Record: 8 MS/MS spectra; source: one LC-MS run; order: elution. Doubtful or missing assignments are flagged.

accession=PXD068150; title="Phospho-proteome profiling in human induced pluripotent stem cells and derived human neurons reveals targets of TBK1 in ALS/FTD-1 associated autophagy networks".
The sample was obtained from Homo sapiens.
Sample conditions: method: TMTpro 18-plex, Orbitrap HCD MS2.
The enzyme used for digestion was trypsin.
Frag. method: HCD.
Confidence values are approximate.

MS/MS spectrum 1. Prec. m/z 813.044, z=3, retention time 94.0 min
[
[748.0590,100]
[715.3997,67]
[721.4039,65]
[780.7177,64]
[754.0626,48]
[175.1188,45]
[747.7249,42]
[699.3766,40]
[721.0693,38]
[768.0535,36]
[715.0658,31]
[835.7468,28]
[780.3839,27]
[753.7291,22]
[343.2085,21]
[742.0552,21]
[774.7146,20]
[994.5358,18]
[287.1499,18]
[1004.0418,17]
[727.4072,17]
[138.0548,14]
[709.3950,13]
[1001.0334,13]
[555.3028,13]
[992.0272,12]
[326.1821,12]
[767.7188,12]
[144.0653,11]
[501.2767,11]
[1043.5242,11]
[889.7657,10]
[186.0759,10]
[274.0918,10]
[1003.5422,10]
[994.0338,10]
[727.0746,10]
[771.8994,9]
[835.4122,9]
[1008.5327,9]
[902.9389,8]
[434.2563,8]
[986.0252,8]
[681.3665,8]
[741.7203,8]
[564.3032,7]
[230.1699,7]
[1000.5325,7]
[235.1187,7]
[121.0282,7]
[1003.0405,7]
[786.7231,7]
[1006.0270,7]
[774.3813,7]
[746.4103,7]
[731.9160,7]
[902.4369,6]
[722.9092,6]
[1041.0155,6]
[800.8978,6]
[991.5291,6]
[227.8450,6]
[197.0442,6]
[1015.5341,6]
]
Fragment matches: 175.1188 y1, 326.1821 y3-NH3, 343.2085 y3, 434.2563 b1, 501.2767 y5, 681.3665 y7-H2O, 699.3766 y7, 746.4103 b4-H3PO4, 780.3839 precursor-H3PO4³⁺, 780.7177 precursor-H3PO4³⁺+i
Shortlist:
  [+304.2071]-ES[+79.9663]RSQS[+79.9663]K[+304.2071]S[+79.9663]PTGTPAR [tentative]
  [+304.2071]-ESRS[+79.9663]QS[+79.9663]K[+304.2071]S[+79.9663]PTGTPAR [speculative]
  [+304.2071]-ES[+79.9663]RS[+79.9663]QSK[+304.2071]S[+79.9663]PTGTPAR [speculative]
The site of the modification is ambiguous.
Measured neutral mass: 2436.110 Da

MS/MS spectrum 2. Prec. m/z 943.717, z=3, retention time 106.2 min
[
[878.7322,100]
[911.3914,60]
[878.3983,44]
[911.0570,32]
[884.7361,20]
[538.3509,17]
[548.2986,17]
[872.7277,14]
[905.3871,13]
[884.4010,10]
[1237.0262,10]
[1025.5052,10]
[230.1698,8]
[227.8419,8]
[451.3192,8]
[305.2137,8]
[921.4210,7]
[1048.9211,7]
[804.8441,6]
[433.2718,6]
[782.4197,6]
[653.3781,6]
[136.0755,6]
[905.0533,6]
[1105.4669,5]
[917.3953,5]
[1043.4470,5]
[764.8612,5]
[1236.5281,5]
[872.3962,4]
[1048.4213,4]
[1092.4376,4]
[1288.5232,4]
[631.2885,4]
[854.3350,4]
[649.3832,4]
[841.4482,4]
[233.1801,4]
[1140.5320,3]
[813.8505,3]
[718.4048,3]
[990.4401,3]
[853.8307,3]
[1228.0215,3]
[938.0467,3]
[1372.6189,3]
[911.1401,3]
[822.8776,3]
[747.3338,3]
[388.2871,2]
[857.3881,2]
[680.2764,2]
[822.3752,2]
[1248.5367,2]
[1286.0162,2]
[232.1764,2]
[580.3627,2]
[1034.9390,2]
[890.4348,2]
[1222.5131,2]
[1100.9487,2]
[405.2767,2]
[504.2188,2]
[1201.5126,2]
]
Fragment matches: 136.0755 Imm-Y, 305.2137 whole tag, 405.2767 a1, 433.2718 b1, 451.3192 y1, 538.3509 y2, 548.2986 b2, 631.2885 b9-H3PO4²⁺, 653.3781 y3, 680.2764 b9²⁺, 764.8612 y10-H3PO4²⁺, 782.4197 y4, 804.8441 y10-H2O²⁺, 813.8505 y10²⁺, 822.3752 y11-H3PO4²⁺, 822.8776 y11-H3PO4²⁺+i, 853.8307 b12-H3PO4²⁺, 854.3350 b12-H3PO4²⁺+i, 911.0570 precursor-H3PO4³⁺, 911.3914 precursor-H3PO4³⁺+i, 938.0467 precursor-NH3³⁺, 990.4401 b7-H3PO4, 1025.5052 y6, 1092.4376 y16-H3PO4²⁺, 1105.4669 b8-H3PO4, 1140.5320 y7, 1372.6189 y9-H3PO4
Shortlist:
  [+304.2071]-QN[+0.9840]GS[+79.9663]NDSDRYS[+79.9663]DNEEDSK[+304.2071] [good]
Explained intensity: 42%; Measured neutral mass: 2828.129 Da

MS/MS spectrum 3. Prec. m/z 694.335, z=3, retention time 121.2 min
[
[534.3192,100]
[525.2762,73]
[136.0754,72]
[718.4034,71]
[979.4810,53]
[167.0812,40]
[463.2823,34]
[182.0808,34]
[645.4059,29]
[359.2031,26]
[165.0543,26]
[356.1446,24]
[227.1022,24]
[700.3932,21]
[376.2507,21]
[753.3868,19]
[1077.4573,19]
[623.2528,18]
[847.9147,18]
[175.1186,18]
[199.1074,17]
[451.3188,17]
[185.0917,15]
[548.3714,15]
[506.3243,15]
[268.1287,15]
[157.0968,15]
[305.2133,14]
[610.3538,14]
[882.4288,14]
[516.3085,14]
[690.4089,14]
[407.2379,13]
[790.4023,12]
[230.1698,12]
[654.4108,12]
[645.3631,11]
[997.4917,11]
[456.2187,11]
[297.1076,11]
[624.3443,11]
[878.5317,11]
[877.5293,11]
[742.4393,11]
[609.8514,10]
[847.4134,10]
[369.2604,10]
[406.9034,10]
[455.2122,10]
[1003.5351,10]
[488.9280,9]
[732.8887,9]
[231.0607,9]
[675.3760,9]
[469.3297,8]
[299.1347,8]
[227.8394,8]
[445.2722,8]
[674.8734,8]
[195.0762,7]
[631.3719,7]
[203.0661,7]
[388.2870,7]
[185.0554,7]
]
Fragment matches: 157.0968 int PS-CO, 167.0812 int PS-H2O, 175.1186 y1, 185.0917 int PS, 199.1074 int TP, 227.1022 int PE, 305.2133 whole tag, 356.1446 int PEE, 359.2031 y3, 376.2507 b1, 445.2722 b2-H2O, 455.2122 int PEEV, 463.2823 b2, 506.3243 a3, 516.3085 b3-H2O, 525.2762 y5-H3PO4, 534.3192 b3, 623.2528 y5, 624.3443 y6-H3PO4, 631.3719 b4, 690.4089 a5, 700.3932 b5-H2O, 718.4034 b5, 753.3868 y7-H3PO4, 882.4288 y8-H3PO4, 979.4810 y9-H3PO4, 1003.5351 b8, 1077.4573 y9
Shortlist:
  [+304.2071]-ASAPSPSTPEEVPS[+79.9663]PSR selected as M+1 [good]
Explained intensity: 59%; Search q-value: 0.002; Measured neutral mass: 2079.983 Da (M+1 peak)

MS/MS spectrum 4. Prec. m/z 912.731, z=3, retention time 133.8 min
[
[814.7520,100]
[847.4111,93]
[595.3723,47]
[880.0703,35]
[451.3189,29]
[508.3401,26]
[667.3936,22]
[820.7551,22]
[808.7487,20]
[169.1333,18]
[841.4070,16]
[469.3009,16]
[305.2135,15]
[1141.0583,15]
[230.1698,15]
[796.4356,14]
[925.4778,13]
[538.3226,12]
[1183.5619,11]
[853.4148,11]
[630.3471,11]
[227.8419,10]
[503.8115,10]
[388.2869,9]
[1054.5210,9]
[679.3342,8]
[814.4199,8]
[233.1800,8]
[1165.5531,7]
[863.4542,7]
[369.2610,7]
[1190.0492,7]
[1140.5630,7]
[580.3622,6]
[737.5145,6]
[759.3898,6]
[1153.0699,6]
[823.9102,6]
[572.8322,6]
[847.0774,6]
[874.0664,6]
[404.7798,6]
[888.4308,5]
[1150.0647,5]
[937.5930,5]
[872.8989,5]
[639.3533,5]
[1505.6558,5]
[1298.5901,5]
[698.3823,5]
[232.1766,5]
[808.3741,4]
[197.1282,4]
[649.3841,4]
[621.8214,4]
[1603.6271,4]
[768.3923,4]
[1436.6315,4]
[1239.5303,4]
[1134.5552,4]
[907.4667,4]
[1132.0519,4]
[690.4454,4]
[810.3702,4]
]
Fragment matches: 305.2135 whole tag, 369.2610 b1²⁺, 404.7798 b2²⁺, 451.3189 y1, 469.3009 b3²⁺, 503.8115 b4-H3PO4²⁺, 580.3622 y2, 649.3841 y3-H2O, 667.3936 y3, 737.5145 b1, 796.4356 y4, 880.0703 precursor-H3PO4³⁺, 907.4667 y5-H2O, 925.4778 y5, 937.5930 b3, 1054.5210 y6, 1165.5531 y7-H2O, 1183.5619 y7, 1298.5901 y8
Shortlist:
  [+304.2071]-K[+304.2071]AES[+79.9663]S[+79.9663]S[+79.9663]DEEEESEK[+304.2071] [firm]
Explained intensity: 28%; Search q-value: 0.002; Measured neutral mass: 2735.171 Da

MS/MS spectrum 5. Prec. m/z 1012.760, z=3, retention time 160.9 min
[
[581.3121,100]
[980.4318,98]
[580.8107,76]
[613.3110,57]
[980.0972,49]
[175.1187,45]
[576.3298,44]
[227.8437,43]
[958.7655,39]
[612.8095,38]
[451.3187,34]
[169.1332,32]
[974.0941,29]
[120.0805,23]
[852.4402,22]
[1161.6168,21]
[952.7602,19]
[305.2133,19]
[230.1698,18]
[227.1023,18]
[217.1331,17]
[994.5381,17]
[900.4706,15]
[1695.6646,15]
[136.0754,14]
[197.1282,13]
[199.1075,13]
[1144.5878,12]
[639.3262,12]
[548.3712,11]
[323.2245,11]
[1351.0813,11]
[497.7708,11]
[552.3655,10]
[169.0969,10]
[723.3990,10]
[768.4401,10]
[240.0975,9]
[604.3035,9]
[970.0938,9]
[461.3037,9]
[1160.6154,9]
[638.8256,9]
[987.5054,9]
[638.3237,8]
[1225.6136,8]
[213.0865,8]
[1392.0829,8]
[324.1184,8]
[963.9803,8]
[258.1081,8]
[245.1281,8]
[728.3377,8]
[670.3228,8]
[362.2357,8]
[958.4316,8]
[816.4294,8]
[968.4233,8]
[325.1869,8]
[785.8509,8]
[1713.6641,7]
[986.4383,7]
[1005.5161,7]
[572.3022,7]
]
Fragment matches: 120.0805 Imm-F, 175.1187 y1, 305.2133 whole tag, 362.2357 b1, 461.3037 b2, 576.3298 b3, 580.8107 y10-CH4SO²⁺, 581.3121 y10-CH4SO²⁺+i, 612.8095 y10²⁺, 613.3110 y10²⁺+i, 638.3237 y11-CH4SO²⁺, 638.8256 y11-CH4SO²⁺+i, 639.3262 y11-CH4SO²⁺+2i, 670.3228 y11²⁺, 723.3990 b4, 816.4294 y7-NH3, 852.4402 b5, 1160.6154 y10-CH4SO, 1161.6168 y10-CH4SO+i
Shortlist:
  [+304.2071]-GVDFES[+79.9663]SEDDDDDPFM[+15.9949]NTSSLRR selected as M+2 [tentative]
  [+304.2071]-GVDFESS[+79.9663]EDDDDDPFM[+15.9949]NTSSLRR selected as M+2 [speculative]
The site of the modification is ambiguous.
Measured neutral mass: 3035.258 Da (M+2 peak)

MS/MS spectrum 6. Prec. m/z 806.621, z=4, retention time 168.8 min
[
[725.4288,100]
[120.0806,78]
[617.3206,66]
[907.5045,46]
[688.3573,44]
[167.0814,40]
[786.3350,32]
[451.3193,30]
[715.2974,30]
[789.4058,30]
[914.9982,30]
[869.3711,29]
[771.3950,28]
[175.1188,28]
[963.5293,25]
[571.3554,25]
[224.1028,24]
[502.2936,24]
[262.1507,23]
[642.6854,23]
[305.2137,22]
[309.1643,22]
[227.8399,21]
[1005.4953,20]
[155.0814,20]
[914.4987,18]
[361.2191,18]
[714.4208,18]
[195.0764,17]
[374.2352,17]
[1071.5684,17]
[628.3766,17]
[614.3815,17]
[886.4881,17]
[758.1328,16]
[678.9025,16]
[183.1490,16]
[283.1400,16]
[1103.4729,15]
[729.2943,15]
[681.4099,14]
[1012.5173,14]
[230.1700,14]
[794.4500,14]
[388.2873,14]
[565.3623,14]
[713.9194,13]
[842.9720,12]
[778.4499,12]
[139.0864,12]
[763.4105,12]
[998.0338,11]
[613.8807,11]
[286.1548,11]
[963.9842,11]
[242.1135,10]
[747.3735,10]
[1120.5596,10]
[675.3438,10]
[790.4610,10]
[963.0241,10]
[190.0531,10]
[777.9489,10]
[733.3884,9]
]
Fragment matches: 120.0806 Imm-F, 155.0814 int PG, 175.1188 y1, 224.1028 int PGS-H2O, 242.1135 int PGS, 262.1507 y2, 305.2137 whole tag, 361.2191 y3, 502.2936 b2-H3PO4, 571.3554 y5, 613.8807 y9-H3PO4²⁺, 614.3815 y9-H3PO4²⁺+i, 617.3206 b3-H3PO4, 628.3766 y6, 688.3573 b4-H3PO4, 713.9194 y11-H3PO4²⁺, 714.4208 y11-H3PO4²⁺+i, 715.2974 b3, 725.4288 y7, 777.9489 y12-H3PO4²⁺, 778.4499 y12-H3PO4²⁺+i, 786.3350 b4, 789.4058 b5-H3PO4, 794.4500 y8-H3PO4, 869.3711 b5-H2O, 914.4987 y15-H3PO4²⁺, 914.9982 y15-H3PO4²⁺+i, 963.0241 y16-H3PO4²⁺, 1103.4729 b7-H3PO4
Shortlist:
  [+304.2071]-S[+79.9663]QDATFS[+79.9663]PGSEQAEK[+304.2071]S[+79.9663]PGPIVSR [firm]
Explained intensity: 57%; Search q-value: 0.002; Measured neutral mass: 3222.455 Da

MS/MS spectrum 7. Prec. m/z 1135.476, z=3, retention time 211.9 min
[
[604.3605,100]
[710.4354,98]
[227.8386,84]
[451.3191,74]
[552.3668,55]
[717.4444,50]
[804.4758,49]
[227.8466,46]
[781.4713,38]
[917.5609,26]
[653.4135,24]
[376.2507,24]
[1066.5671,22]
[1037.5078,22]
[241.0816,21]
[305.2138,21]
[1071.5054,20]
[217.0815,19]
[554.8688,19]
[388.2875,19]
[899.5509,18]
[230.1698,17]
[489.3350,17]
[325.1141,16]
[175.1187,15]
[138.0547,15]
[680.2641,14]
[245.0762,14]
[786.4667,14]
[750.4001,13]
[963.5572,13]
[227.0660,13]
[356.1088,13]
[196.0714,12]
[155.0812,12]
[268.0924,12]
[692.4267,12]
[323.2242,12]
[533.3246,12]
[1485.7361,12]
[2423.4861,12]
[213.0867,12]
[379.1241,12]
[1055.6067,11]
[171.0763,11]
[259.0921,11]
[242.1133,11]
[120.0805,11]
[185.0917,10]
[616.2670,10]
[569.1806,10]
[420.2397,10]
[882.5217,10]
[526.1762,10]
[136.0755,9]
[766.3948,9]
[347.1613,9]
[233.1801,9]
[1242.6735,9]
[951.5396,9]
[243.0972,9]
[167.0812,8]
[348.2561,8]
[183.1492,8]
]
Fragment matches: 217.0815 int ED-CO, 227.0660 int ED-H2O, 241.0816 int EE-H2O, 245.0762 int ED, 259.0921 int EE, 305.2138 whole tag, 348.2561 a1, 376.2507 b1, 451.3191 y1, 489.3350 b2, 552.3668 y2, 604.3605 b3, 653.4135 y3, 692.4267 y4-H2O, 710.4354 y4, 717.4444 b4, 781.4713 y5, 786.4667 b5-H2O, 804.4758 b5, 882.5217 y6, 899.5509 b6-H2O, 917.5609 b6, 951.5396 y7-H3PO4
Shortlist:
  [+304.2071]-ALDISLS[+79.9663]S[+79.9663]GEEDEGDEEDS[+79.9663]TAGTTK[+304.2071] [firm]
Explained intensity: 54%; Measured neutral mass: 3403.406 Da

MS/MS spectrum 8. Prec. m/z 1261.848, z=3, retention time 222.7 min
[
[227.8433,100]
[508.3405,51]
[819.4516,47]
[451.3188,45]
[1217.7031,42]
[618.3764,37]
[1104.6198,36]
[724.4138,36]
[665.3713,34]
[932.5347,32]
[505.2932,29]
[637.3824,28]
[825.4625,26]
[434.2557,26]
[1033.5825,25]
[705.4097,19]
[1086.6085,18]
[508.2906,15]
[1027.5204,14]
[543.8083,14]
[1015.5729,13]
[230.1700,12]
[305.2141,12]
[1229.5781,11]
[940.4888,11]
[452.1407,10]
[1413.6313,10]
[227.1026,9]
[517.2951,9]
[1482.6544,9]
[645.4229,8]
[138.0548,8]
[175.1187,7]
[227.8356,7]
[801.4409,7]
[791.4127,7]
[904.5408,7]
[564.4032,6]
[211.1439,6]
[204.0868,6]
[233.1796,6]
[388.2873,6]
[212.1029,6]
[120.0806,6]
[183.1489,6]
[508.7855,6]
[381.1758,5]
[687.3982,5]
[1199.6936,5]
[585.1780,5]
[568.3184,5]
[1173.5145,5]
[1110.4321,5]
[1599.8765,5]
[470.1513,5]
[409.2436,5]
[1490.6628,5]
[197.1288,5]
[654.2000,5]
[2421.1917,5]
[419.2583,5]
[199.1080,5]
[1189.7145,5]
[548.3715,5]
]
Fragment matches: 305.2141 whole tag, 434.2557 b1, 451.3188 y1, 505.2932 b2, 508.3405 y2, 618.3764 b3, 637.3824 y3, 687.3982 b4-H2O, 705.4097 b4, 724.4138 y4, 801.4409 b5-H2O, 819.4516 b5, 825.4625 y5, 904.5408 a6, 932.5347 b6, 940.4888 y6, 1015.5729 b7-H2O, 1027.5204 y7, 1033.5825 b7, 1086.6085 b8-H2O, 1104.6198 b8, 1189.7145 a9, 1199.6936 b9-H2O, 1217.7031 b9, 1229.5781 y9, 1413.6313 y11-H3PO4
Shortlist:
  [+304.2071]-EALSNLTALTS[+79.9663]DS[+79.9663]DTDSSS[+79.9663]DSDSDTSEGK[+304.2071] [tentative]
  [+304.2071]-EALSNLTALTS[+79.9663]DS[+79.9663]DTDSS[+79.9663]SDSDSDTSEGK[+304.2071] [speculative]
  [+304.2071]-EALSNLTALTS[+79.9663]DS[+79.9663]DTDS[+79.9663]SSDSDSDTSEGK[+304.2071] [speculative]
  [+304.2071]-EALSNLTALT[+79.9663]S[+79.9663]DSDTDSSS[+79.9663]DSDSDTSEGK[+304.2071] [speculative]
The site of the modification is ambiguous.
Measured neutral mass: 3782.522 Da